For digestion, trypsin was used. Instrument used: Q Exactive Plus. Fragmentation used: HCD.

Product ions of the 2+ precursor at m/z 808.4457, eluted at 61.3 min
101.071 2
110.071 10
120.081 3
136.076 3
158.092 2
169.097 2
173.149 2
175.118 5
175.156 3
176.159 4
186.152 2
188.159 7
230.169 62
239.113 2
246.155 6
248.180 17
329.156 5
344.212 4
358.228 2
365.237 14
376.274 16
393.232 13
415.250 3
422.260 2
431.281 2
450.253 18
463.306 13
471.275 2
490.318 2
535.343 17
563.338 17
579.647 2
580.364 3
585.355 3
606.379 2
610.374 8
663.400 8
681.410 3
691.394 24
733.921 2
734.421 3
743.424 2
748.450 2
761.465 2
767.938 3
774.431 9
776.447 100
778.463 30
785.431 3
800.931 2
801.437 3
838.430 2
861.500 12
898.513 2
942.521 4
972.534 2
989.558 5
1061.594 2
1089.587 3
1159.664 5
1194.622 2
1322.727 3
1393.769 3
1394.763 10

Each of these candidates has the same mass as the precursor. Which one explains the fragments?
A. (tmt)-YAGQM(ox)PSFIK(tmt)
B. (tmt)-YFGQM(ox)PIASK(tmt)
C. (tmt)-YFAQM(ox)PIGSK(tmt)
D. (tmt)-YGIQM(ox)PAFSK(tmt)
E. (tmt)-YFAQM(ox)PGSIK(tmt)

Candidate D, (tmt)-YGIQM(ox)PAFSK(tmt).

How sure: 99%
Labelled peaks: 101.071 imm. Q, 120.081 imm. F, 136.076 imm. Y, 230.169 cleaved tag, 365.237 a1, 376.274 y1, 393.232 b1, 422.260 a2, 450.253 b2, 463.306 y2, 535.343 a3, 563.338 b3, 610.374 y3, 663.400 y4-18, 681.410 y4, 691.394 b4, 774.431 b5-64, 776.447 prec-64^2+, 778.463 y5, 838.430 b5, 861.500 y6-64, 942.521 b7-64, 989.558 y7-64, 1089.587 b8-64, 1159.664 y9-64